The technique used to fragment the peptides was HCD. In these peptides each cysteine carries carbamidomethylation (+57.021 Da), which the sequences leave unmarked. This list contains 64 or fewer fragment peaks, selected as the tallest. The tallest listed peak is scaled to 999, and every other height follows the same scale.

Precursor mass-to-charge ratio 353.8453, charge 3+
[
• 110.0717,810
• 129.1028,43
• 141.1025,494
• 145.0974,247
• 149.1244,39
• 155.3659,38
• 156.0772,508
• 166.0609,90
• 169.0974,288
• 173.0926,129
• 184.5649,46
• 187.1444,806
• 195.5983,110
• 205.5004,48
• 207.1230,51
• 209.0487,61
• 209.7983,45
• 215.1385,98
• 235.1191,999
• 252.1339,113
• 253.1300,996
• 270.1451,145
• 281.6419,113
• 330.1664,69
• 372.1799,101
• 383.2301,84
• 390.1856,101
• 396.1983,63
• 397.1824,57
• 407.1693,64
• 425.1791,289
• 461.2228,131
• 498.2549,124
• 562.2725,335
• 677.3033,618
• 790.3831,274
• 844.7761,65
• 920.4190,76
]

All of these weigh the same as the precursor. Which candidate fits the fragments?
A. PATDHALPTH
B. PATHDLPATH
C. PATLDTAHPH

C - PATLDTAHPH. Matched ions (b and y): 4 for A, 4 for B and 13 for C.

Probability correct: 0.99
Annotation: Imm-H at 110.0717, a2 at 141.1025, int. AT-CO at 145.0974, y1 at 156.0772, b2 at 169.0974, int. AT at 173.0926, int. TL-CO at 187.1444, y3++ at 195.5983, int. TL at 215.1385, y2-H2O at 235.1191, b3-H2O at 252.1339, y2 at 253.1300, b3 at 270.1451, y5++ at 281.6419, int. TLD at 330.1664, y3-H2O at 372.1799, b4 at 383.2301, y3 at 390.1856, int. DTAH at 425.1791, y4 at 461.2228, b5 at 498.2549, y5 at 562.2725, y6 at 677.3033, y7 at 790.3831